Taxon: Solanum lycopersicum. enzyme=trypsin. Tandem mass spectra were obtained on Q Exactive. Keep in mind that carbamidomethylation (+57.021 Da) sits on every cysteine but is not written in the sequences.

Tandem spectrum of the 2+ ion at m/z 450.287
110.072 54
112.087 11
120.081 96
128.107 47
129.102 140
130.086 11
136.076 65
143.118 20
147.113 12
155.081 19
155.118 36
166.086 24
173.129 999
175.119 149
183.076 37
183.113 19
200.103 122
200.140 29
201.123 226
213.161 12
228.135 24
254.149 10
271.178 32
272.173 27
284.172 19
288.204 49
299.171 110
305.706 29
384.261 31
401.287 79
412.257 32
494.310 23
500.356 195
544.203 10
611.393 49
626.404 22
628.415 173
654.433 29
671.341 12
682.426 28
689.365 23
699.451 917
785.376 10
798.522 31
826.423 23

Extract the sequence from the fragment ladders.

Precursor (2+) at m/z 450.287: neutral mass 898.559 Da.

y ions in order from the C-terminus, measured from water plus a proton (19.018):
y1 175.119: +156.101 = R
y2 288.204: +113.085 = L/I
y3 401.287: +113.083 = L/I
y4 500.356: +99.069 = V
y5 628.415: +128.059 = Q
y6 699.451: +71.036 = A
y7 798.522: +99.071 = V
From the final y ion to the whole peptide (MH+): 101.04 = T

Peptide matched to the spectrum: TVAQVILR, computed mass 898.560 Da. Caveat: nothing in these steps tells L from I.

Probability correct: 0.99
Assignments:
y1	175.119
y2	288.204
y3	401.287
y4	500.356
y5	628.415
y6	699.451
y7	798.522
b2	201.123
y2-NH3	271.178
y3-NH3	384.261
y5-NH3	611.393
y6-NH3	682.426
b2-H2O	183.113
b3-H2O	254.149
a2	173.129
int AQ	200.103
int QV-CO	200.140
int VI	213.161
int QV	228.135
int VAQ	299.171
int AQVI	412.257
imm(R-NH3)	112.087